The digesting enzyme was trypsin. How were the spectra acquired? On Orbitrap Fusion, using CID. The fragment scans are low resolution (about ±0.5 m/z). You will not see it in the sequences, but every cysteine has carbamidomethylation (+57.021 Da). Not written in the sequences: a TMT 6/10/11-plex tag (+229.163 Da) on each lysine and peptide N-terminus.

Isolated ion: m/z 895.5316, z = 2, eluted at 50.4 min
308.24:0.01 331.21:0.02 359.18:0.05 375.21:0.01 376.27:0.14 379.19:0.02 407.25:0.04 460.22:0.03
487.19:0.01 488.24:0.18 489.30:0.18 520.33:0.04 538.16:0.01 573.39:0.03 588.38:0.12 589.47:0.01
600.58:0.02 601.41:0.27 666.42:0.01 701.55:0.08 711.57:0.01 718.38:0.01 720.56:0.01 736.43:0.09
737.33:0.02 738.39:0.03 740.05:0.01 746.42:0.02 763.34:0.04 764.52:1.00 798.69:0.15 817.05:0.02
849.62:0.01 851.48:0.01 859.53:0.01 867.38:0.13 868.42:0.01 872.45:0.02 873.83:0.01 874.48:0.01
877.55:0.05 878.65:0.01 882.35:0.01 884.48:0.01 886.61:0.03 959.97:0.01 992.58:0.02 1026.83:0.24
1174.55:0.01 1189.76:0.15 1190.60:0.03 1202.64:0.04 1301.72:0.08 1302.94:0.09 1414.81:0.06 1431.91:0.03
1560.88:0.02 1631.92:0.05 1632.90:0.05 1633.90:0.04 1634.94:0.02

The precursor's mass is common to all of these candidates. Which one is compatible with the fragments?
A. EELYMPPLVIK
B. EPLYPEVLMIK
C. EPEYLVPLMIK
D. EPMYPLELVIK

A fits best.

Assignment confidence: 0.99
Matched peaks:
ion	m/z
a1	331.21
b1	359.18
y1	376.27
a2	460.22
b2	488.24
y2	489.30
a3	573.39
y3	588.38
y3 M+1	589.47
b3	601.41
y4	701.55
a4	736.43
b4-H2O	746.42
b4	764.52
y5	798.69
a5	867.38
p-H2O++	886.61
b6	992.58
y7	1026.83
y8	1189.76
y8 M+1	1190.60
b8	1202.64
b9	1301.72
y9	1302.94
y10	1431.91